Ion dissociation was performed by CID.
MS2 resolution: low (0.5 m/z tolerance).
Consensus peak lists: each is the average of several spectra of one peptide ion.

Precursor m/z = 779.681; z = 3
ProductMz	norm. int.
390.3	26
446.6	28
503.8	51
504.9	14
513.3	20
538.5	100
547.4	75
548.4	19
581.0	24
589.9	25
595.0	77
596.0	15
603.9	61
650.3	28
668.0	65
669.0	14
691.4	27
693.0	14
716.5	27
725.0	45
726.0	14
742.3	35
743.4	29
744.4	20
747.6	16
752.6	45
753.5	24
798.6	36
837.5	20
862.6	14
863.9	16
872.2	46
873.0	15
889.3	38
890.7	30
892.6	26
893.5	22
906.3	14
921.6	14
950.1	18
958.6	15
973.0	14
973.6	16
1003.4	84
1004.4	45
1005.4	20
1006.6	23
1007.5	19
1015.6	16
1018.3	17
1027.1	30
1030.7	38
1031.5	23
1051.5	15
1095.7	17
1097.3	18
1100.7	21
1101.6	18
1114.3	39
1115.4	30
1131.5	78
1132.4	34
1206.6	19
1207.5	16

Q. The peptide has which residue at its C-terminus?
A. Lysine (K)

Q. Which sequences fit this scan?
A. HFIDHEINSIQNFM[Oxidation]SDDMK
Estimated probability: 0.90
Other contenders: HFIDHEINSIQNFMSDDM[Oxidation]K [0.10]

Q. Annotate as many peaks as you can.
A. 390.3 b6^2 | 503.8 b8^2 | 513.3 b4 | 547.4 b9^2 | 603.9 b10^2 | 650.3 b5 | 668.0 b11^2 | 725.0 b12^2 | 742.3 y6 | 798.6 b13^2 | 872.2 b14^2 | 889.3 y7 | 973.0 b16^2 | 1003.4 y8 | 1004.4 y8 iso1 | 1006.6 b8 | 1027.1 y17^2 | 1030.7 b17^2 | 1100.7 y18^2 | 1131.5 y9 | 1132.4 y9 iso1 | 1206.6 b10 | 1207.5 b10 iso1